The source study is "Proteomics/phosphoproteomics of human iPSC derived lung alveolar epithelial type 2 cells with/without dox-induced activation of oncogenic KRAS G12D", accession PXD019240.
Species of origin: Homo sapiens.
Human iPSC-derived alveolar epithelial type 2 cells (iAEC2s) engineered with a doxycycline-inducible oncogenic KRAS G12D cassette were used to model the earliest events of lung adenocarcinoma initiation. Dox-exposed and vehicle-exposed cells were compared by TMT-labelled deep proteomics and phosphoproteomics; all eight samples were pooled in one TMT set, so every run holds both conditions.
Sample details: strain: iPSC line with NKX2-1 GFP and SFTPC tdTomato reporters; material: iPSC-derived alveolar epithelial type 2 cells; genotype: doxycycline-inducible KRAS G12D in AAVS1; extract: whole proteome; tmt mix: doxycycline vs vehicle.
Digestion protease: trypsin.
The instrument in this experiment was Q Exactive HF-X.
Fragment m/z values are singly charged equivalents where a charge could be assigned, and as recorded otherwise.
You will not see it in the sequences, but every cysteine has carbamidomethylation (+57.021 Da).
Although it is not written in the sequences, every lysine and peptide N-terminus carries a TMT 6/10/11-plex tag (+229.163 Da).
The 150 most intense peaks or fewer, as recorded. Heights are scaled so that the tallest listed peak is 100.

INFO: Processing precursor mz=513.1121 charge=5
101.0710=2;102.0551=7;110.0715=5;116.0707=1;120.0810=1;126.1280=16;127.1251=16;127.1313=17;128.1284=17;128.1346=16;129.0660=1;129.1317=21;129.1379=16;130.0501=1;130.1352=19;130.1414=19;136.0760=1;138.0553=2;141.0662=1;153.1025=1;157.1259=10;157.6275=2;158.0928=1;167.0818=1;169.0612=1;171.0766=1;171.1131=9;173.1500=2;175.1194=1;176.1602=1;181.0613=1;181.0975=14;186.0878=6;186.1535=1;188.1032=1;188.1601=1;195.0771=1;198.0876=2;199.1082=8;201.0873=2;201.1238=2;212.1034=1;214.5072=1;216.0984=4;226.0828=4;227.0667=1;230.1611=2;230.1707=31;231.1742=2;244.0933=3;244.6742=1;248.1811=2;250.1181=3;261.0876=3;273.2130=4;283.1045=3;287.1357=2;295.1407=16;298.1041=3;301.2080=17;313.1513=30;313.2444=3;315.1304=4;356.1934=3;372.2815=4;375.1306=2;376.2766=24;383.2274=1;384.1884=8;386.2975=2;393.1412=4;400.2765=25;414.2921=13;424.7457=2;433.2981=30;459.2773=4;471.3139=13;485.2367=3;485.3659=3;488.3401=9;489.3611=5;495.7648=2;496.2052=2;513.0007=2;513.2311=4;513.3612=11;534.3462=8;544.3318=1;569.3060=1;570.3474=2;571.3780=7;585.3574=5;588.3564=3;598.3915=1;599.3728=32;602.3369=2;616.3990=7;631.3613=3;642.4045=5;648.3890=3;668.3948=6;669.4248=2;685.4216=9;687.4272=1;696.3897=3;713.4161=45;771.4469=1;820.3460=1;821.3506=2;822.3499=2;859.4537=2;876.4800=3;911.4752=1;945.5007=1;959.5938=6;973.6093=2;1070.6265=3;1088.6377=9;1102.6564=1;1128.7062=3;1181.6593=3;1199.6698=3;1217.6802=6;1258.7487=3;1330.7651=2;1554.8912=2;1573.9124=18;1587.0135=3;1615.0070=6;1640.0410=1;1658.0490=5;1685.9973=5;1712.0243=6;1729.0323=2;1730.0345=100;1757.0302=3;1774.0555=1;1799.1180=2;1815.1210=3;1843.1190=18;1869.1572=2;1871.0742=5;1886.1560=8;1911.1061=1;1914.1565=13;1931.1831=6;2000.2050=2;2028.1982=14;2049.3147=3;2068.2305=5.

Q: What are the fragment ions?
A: 102.06 -> immonium E, 126.13 -> reporter ion, 127.13 -> reporter ion, 127.13 -> reporter ion, 128.13 -> reporter ion, 128.13 -> reporter ion, 129.13 -> reporter ion, 129.14 -> reporter ion, 130.14 -> reporter ion, 130.14 -> reporter ion, 230.17 -> intact tag, 231.17 -> intact tag M+1, 273.21 -> a(1), 287.14 -> int ANT, 301.21 -> b(1), 372.28 -> a(2), 376.28 -> y(1), 400.28 -> b(2), 433.30 -> y(2), 485.37 -> a(3), 534.35 -> y(3), 602.34 -> int EKD, 631.36 -> y(4)-NH3, 642.40 -> b(4), 648.39 -> y(4), 771.45 -> b(5), 959.59 -> int KEKD, 973.61 -> int EKEK, 1128.71 -> b(6), 1587.01 -> a(8), 1615.01 -> b(8), 1712.02 -> b(9)-H2O, 1730.03 -> b(9), 1815.12 -> a(10), 1843.12 -> b(10), 1886.16 -> a(11), 1914.16 -> b(11), 2000.21 -> a(12), 2028.20 -> b(12)

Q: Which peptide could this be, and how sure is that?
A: AVLEEKEKDLANTGK
How sure: confident, 99%
Other possibilities: none in contention

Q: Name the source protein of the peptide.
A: Kinectin (KTN1, Q86UP2), residues 881 to 895.

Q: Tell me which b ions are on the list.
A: b1, b2, b4, b5, b6, b8, b9, b10, b11 and b12.

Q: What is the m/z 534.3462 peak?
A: Ion y(3) is the peak at m/z 534.3462: the last 3 residues (TGK), charge 1+.